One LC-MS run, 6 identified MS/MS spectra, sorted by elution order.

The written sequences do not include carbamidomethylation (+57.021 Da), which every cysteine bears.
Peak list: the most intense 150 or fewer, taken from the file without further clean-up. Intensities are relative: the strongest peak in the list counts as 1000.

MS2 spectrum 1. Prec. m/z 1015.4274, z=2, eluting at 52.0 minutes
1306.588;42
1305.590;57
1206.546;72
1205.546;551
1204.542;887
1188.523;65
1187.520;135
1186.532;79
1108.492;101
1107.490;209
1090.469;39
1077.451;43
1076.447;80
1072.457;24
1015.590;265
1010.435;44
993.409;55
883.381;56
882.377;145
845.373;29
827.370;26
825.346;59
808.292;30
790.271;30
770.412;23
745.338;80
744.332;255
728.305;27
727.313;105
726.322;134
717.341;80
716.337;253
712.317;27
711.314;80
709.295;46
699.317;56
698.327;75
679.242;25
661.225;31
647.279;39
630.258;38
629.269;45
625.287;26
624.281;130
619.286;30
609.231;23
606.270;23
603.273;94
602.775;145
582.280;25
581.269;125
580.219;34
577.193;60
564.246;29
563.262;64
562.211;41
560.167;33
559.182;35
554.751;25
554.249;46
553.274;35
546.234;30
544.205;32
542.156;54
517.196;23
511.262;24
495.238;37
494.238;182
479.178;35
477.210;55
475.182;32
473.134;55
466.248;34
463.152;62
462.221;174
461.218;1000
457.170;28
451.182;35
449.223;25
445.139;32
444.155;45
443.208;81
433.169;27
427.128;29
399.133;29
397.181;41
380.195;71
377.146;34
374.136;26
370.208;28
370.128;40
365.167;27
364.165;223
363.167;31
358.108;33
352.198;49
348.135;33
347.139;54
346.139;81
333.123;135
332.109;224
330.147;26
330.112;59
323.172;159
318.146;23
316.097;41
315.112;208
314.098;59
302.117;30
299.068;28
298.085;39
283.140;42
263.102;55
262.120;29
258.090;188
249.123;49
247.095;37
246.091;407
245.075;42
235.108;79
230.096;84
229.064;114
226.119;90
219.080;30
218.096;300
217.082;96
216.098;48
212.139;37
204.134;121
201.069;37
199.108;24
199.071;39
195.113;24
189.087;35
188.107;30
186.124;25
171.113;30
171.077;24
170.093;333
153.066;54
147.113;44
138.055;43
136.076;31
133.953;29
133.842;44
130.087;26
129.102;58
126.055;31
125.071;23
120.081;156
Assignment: NMSEDFTPPQGNSYPCGK with an M+1 precursor
Posterior probability: 99%
Peak assignments: 461.218 y4, 1204.542 y11, 1205.546 y11 M+1, 246.091 b2, 218.096 a2, 332.109 internal SED, 364.165 y3, 1107.490 y10, 315.112 b3-H2O, 258.090 internal PC, 494.238 internal PPQGN, 462.221 y4 M+1, 323.172 internal PPQ, 120.081 immonium F, 882.377 y8, 602.775 y11^2, 333.123 b3, 1187.520 y11-NH3, 624.281 y5, 581.269 internal PPQGNS, 204.134 y2, 229.064 b2-NH3, 1108.492 y10 M+1, 217.082 internal SE, 603.273 y11^2 M+1, 226.119 internal PQ, 230.096 internal PC-CO, 443.208 y4-H2O, 711.314 y6, 1186.532 y11-H2O, 235.108 internal DF-CO, 1206.546 y11 M+2, 380.195 internal PPQG, 1188.523 y11-NH3 M+1, 463.152 internal MSED, 577.193 b5, 314.098 internal SED-H2O, 129.102 y1-H2O, 1305.590 y12, 883.381 y8 M+1, 993.409 y9-NH3, 263.102 internal DF, 249.123 internal FT, 554.249 y10^2, 444.155 b4-H2O, 1010.435 y9, 147.113 y1, 1306.588 y12 M+1, 245.075 internal ED, 283.140 internal PQG, 397.181 internal PQGN, 316.097 b3-NH3, 647.279 internal PQGNSY, 199.071 internal SE-H2O, 1090.469 y10-NH3, 247.095 b2 M+1, 201.069 internal MS-H2O, 495.238 internal PPQGN M+1, 479.178 internal SEDF, 189.087 internal SE-CO, 559.182 b5-H2O, 560.167 b5-NH3, 445.139 b4-NH3, 136.076 immonium Y, 171.113 internal TP-CO, 219.080 internal MS, 365.167 y3 M+1, 712.317 y6 M+1, 130.087 y1-NH3, 625.287 y5 M+1, 186.124 y2-H2O, 554.751 y10^2 M+1, 199.108 internal TP, 195.113 internal PP

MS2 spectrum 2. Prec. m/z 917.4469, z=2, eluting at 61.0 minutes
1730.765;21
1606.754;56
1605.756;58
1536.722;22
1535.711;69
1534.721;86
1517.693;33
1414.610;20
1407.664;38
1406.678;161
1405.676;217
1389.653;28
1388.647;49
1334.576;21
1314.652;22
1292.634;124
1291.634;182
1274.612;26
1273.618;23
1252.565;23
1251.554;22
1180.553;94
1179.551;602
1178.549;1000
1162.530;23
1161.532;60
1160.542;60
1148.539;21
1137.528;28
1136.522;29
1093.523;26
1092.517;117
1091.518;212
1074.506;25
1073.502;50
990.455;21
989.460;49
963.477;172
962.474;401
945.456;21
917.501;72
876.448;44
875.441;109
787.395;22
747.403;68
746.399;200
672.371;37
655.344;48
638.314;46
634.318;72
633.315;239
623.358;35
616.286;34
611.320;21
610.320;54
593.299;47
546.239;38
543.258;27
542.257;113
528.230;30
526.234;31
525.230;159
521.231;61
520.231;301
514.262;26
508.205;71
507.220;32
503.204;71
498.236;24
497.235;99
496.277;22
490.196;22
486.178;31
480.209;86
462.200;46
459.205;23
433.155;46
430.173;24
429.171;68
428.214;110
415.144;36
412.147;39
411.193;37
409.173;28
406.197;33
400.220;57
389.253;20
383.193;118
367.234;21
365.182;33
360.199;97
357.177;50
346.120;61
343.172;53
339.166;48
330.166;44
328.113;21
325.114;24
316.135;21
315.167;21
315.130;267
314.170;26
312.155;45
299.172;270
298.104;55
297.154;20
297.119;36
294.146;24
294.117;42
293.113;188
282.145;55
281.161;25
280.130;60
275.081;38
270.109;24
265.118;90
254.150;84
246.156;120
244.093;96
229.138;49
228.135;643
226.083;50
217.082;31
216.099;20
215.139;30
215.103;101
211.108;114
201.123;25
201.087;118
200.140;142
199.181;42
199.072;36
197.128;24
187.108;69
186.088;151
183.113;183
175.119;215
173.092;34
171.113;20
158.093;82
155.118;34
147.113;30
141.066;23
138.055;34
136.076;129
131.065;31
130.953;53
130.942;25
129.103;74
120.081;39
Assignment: LNAENISESEIICNAR with an M+1 precursor
Posterior probability: 99%
Peak assignments: 1178.549 y10, 228.135 b2, 1179.551 y10 M+1, 962.474 y8, 520.231 y4, 299.172 b3, 315.130 internal NAE, 633.315 y5, 1405.676 y12, 175.119 y1, 1091.518 y9, 746.399 y6, 183.113 internal IS-H2O, 1291.634 y11, 963.477 y8 M+1, 1406.678 y12 M+1, 525.230 b5-NH3, 186.088 internal NA, 200.140 a2, 1292.634 y11 M+1, 246.156 y2, 201.087 internal AE, 1092.517 y9 M+1, 211.108 b2-NH3, 542.257 b5, 428.214 b4, 875.441 y7, 360.199 y3, 244.093 internal EN, 1180.553 y10 M+2, 1534.721 y13, 158.093 y1-NH3, 634.318 y5 M+1, 503.204 y4-NH3, 747.403 y6 M+1, 429.171 internal NAEN, 521.231 y4 M+1, 346.120 internal CNA, 1161.532 y10-NH3, 1160.542 y10-H2O, 1605.756 y14, 400.220 a4, 1606.754 y14 M+1, 282.145 b3-NH3, 343.172 y3-NH3, 226.083 internal EN-H2O, 1073.502 y9-H2O, 357.177 internal ENI, 229.138 b2 M+1, 1388.647 y12-NH3, 655.344 b6, 339.166 internal ENI-H2O, 638.314 b6-NH3, 433.155 internal SESE, 312.155 internal ISE-H2O, 330.166 internal ISE, 876.448 y7 M+1, 275.081 internal CN, 199.072 internal SE-H2O, 297.119 internal NAE-H2O, 173.092 internal AE-CO, 616.286 y5-NH3, 1517.693 y13-NH3, 526.234 b5-NH3 M+1, 217.082 internal SE, 1389.653 y12-NH3 M+1, 543.258 b5 M+1, 1274.612 y11-NH3, 1093.523 y9 M+2, 514.262 a5, 1074.506 y9-H2O M+1, 281.161 b3-H2O, 201.123 internal IS, 430.173 internal NAEN M+1, 459.205 internal ICNA, 1273.618 y11-H2O, 1162.530 y10-NH3 M+1, 316.135 internal NAE M+1, 315.167 internal NIS, 945.456 y8-NH3, 297.154 internal NIS-H2O, 216.099 internal EN-CO

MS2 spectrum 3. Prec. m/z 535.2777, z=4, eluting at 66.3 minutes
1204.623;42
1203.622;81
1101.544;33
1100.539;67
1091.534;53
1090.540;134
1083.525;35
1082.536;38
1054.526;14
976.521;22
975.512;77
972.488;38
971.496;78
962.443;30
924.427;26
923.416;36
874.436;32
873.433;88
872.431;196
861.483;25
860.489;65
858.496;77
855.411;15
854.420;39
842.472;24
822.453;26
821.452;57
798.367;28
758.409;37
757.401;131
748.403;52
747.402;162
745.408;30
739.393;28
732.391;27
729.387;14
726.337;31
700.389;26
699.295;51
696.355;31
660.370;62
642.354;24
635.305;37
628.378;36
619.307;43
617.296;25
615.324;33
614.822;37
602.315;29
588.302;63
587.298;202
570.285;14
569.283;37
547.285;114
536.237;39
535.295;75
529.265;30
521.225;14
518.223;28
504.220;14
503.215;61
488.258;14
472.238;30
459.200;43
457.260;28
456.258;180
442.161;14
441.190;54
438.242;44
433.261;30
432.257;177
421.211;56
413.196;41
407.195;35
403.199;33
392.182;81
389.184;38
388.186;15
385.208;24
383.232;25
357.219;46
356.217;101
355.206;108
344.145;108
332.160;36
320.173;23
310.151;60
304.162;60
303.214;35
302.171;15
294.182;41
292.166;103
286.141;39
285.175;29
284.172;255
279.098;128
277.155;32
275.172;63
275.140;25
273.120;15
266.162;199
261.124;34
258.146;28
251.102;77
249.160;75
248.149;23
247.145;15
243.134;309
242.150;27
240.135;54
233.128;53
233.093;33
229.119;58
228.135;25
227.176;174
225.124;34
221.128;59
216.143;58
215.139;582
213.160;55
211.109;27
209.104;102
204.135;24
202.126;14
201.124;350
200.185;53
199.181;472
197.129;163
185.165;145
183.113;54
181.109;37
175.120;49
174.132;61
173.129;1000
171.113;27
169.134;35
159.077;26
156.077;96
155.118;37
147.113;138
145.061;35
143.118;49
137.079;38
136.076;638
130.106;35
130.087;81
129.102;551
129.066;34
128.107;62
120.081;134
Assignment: ILELYDYKEVN[+0.9840]GIMTAHK
Posterior probability: 99%
Peak assignments: 136.076 immonium Y, 129.102 y1-H2O, 199.181 a2, 284.172 y2, 587.298 y5, 266.162 y2-H2O, 872.431 y8, 456.258 y4, 227.176 b2, 747.402 b6, 147.113 y1, 757.401 y7, 355.206 y3, 344.145 internal EVN[+0.9840], 356.217 b3, 873.433 y8 M+1, 130.087 y1-NH3, 392.182 internal LYD, 971.496 y9, 1100.539 y10, 588.302 y5 M+1, 310.151 internal TAH, 421.211 internal YKE, 441.190 internal MTAH, 200.185 a2 M+1, 748.403 b6 M+1, 357.219 b3 M+1, 438.242 y4-H2O, 536.237 internal DYKE, 286.141 internal N[+0.9840]GI, 854.420 y8-H2O, 137.079 immonium Y M+1, 1082.536 y10-H2O, 758.409 y7 M+1, 569.283 y5-H2O, 614.822 y11^2, 130.106 y1-H2O M+1, 1083.525 y10-NH3, 407.195 internal DYK, 403.199 internal GIMT, 615.324 y11^2 M+1, 1101.544 y10 M+1, 874.436 y8 M+2, 696.355 y12^2, 472.238 internal KEVN[+0.9840], 285.175 y2 M+1, 457.260 y4 M+1, 739.393 y7-H2O, 700.389 y6, 385.208 internal VN[+0.9840]GI, 855.411 y8-NH3, 442.161 internal YDY, 521.225 internal ELYD, 570.285 y5-H2O M+1, 729.387 b6-H2O

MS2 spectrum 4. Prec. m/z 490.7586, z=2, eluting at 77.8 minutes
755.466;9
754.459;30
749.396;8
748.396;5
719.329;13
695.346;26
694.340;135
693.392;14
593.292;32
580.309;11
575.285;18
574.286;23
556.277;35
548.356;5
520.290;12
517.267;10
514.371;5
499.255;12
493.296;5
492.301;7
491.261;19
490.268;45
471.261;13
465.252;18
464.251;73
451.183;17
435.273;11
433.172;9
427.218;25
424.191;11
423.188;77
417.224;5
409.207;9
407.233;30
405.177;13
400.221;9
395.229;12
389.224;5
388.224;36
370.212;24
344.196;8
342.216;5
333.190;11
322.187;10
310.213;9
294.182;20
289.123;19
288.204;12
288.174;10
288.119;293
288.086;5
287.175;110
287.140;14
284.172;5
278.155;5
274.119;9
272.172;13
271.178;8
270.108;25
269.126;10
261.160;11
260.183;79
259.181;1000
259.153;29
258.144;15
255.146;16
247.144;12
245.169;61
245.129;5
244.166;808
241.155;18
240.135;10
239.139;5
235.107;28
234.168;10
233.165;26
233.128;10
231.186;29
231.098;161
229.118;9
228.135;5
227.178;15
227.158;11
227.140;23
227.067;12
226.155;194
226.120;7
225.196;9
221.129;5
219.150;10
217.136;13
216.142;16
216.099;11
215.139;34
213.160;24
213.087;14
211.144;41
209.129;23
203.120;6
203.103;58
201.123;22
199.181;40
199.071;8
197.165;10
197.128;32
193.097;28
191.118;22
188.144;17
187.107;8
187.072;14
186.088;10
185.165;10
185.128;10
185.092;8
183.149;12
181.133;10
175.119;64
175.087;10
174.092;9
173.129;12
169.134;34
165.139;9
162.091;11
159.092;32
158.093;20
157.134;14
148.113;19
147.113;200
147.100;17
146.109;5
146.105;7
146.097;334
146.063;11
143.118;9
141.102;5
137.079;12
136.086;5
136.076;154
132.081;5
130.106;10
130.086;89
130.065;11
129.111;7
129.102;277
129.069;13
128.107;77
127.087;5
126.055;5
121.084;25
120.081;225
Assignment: [+26.0157]-FITEGYPK
Posterior probability: 90%
Peak assignments: 259.181 a2, 244.166 y2, 146.097 a1, 288.119 internal TEG, 129.102 y1-H2O, 120.081 immonium F, 147.113 y1, 226.155 y2-H2O, 231.098 internal TE, 136.076 immonium Y, 694.340 y6, 287.175 b2, 130.086 y1-NH3, 260.183 a2 M+1, 464.251 y4, 245.169 y2 M+1, 203.103 internal TE-CO, 388.224 b3, 556.277 b5-H2O, 215.139 internal IT, 593.292 y5, 197.128 internal IT-H2O, 407.233 y3, 695.346 y6 M+1, 121.084 immonium F M+1, 270.108 internal TEG-H2O, 370.212 b3-H2O, 574.286 b5, 227.140 y2-NH3, 289.123 internal TEG M+1, 465.252 y4 M+1, 575.285 b5 M+1, 451.183 internal TEGY, 147.100 a1 M+1, 187.072 internal EG, 213.087 internal TE-H2O, 499.255 b4-H2O, 137.079 immonium Y M+1, 227.158 y2-H2O M+1, 517.267 b4, 174.092 b1, 389.224 b3 M+1

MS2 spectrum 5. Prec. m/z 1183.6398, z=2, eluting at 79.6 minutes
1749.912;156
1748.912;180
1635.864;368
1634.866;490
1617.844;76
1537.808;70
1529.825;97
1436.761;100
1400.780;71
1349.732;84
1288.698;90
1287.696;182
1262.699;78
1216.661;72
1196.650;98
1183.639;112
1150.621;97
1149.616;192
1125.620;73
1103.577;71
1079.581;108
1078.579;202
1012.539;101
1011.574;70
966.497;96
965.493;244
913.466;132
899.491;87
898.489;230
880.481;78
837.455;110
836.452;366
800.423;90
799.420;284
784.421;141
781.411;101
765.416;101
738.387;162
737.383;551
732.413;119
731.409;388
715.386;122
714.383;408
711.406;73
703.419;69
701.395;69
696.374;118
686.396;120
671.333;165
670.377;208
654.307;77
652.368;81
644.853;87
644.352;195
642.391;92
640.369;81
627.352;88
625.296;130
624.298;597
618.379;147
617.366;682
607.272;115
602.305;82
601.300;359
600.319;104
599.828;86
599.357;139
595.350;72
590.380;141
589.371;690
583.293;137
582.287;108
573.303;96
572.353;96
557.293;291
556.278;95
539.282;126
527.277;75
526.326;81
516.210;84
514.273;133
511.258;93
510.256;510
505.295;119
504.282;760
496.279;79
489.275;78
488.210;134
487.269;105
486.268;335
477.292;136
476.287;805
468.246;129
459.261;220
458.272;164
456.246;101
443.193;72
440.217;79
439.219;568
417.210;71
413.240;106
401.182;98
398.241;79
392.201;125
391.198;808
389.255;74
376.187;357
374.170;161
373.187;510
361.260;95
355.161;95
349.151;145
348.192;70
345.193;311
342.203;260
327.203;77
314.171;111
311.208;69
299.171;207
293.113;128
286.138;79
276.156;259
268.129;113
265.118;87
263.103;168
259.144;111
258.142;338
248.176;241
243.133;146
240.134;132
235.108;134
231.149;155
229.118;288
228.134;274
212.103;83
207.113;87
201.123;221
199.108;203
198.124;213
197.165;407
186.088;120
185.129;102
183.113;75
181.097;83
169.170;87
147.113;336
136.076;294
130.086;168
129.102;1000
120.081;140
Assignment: KFDIINPTSSLALEVLNAYEK with an M+1 precursor
Posterior probability: 99%
Peak assignments: 129.102 y1-H2O, 391.198 b3, 476.287 a4, 504.282 b4, 589.371 a5, 617.366 b5, 624.298 y5, 439.219 y3, 737.383 y6, 373.187 b3-H2O, 510.256 y4, 1634.866 y15, 714.383 b6-NH3, 731.409 b6, 1635.864 y15 M+1, 836.452 y7, 376.187 internal FDI, 258.142 y2-H2O, 147.113 y1, 486.268 b4-H2O, 136.076 immonium Y, 557.293 internal PTSSLA, 229.118 internal DI, 228.134 internal IN, 342.203 internal DII, 276.156 y2, 965.493 y8, 248.176 a2, 201.123 internal SL, 299.171 internal LNA, 199.108 internal PT, 1078.579 y9, 644.352 b12^2, 1149.616 y10, 1287.696 b12, 1748.912 y16, 263.103 internal FD, 130.086 y1-NH3, 738.387 y6 M+1, 374.170 b3-NH3, 1749.912 y16 M+1, 243.133 internal LE, 349.151 internal NAY, 120.081 immonium F, 599.357 b5-H2O, 477.292 a4 M+1, 235.108 internal AY, 625.296 y5 M+1, 293.113 internal YE, 392.201 b3 M+1, 715.386 b6-NH3 M+1, 186.088 internal NA, 732.413 b6 M+1, 607.272 y5-NH3, 268.129 internal PTS-H2O, 314.171 internal ALE, 259.144 y2-H2O M+1, 837.455 y7 M+1, 1079.581 y9 M+1, 413.240 internal ALEV, 487.269 b4-H2O M+1, 600.319 b11-NH3^2, 185.129 internal LA, 456.246 internal DIIN, 765.416 b14^2, 1436.761 y13, 1150.621 y10 M+1, 1529.825 b14, 966.497 y8 M+1, 511.258 y4 M+1, 1288.698 b12 M+1, 265.118 internal YE-CO, 207.113 internal AY-CO, 644.853 b12^2 M+1, 599.828 b11-H2O^2, 1349.732 y12, 181.097 internal PT-H2O, 212.103 internal NP, 398.241 internal VLNA, 286.138 internal PTS, 1262.699 y11, 489.275 internal FDII, 327.203 internal VLN, 1617.844 y15-NH3, 183.113 internal SL-H2O, 1216.661 b11, 1400.780 b13, 1103.577 b10, 1537.808 y14, 703.419 a6

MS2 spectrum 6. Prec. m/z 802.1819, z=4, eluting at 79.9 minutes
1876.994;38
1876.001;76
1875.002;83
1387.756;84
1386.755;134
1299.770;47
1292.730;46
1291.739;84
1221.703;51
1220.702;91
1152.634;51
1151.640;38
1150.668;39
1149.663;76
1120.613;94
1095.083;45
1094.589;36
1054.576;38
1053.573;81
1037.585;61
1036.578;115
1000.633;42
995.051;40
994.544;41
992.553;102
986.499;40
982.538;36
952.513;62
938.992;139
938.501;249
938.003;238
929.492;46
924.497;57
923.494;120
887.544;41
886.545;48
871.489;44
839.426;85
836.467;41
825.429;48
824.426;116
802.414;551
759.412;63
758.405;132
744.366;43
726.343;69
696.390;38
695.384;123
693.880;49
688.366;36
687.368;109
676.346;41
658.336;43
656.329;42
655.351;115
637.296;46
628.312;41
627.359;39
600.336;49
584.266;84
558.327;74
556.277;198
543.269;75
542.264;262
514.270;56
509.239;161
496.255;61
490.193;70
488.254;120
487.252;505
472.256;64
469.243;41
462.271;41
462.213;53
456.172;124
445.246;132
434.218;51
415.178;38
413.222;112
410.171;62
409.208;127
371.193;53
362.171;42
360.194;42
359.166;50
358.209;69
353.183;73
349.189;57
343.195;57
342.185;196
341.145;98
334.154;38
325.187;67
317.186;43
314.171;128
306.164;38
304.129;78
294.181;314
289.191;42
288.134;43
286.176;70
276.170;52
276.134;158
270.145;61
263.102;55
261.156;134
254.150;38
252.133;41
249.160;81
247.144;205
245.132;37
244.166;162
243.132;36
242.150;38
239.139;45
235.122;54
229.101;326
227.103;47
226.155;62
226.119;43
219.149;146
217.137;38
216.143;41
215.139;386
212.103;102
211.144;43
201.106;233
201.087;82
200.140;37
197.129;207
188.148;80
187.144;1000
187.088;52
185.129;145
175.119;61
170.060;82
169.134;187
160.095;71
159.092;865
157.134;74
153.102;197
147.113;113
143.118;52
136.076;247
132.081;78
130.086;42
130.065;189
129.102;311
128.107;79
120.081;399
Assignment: TLAGFWPMLAEIPNEDKAALLVEHLSNPK with an M+1 precursor
Posterior probability: 90%
Peak assignments: 187.144 a2, 159.092 immonium W, 120.081 immonium F, 215.139 b2, 129.102 y1-H2O, 542.264 internal PMLAE, 938.501 y17^2 M+1, 938.003 y17^2, 197.129 b2-H2O, 342.185 internal PML, 244.166 y2, 276.134 internal AGF, 445.246 y4, 314.171 internal LAE, 456.172 internal PNED, 695.384 y6, 923.494 y8, 824.426 y7, 655.351 internal PMLAEI, 1036.578 y9, 147.113 y1, 413.222 internal PMLA, 341.145 internal PNE, 1220.702 y11, 1291.739 y12, 584.266 internal PNEDK, 1875.002 y17, 188.148 a2 M+1, 1149.663 y10, 1876.001 y17 M+1, 543.269 internal PMLAE M+1, 558.327 y5, 160.095 immonium W M+1, 286.176 b3, 358.209 y3, 325.187 b4-H2O, 472.256 b5-H2O, 226.155 y2-H2O, 1037.585 y9 M+1, 924.497 y8 M+1, 343.195 b4, 462.213 internal AGFW, 1221.703 y11 M+1, 825.429 y7 M+1, 929.492 y17-NH3^2, 1095.083 y20^2 M+1, 658.336 b6-H2O, 130.086 y1-NH3, 216.143 b2 M+1, 676.346 b6, 994.544 y18^2, 995.051 y18^2 M+1, 1150.668 y10 M+1, 696.390 y6 M+1, 415.178 internal WPM, 242.150 internal LAG, 1876.994 y17 M+2, 1094.589 y20^2

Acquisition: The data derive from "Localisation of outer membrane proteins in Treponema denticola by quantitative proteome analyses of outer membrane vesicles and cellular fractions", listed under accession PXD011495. The sample analysed here came from Treponema denticola ATCC 35405. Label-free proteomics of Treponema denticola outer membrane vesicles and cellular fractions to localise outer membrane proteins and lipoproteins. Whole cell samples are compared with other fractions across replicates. Sample conditions: strain: ATCC 35405. The protease here was trypsin. The instrument was Q Exactive, and the fragmentation method was HCD.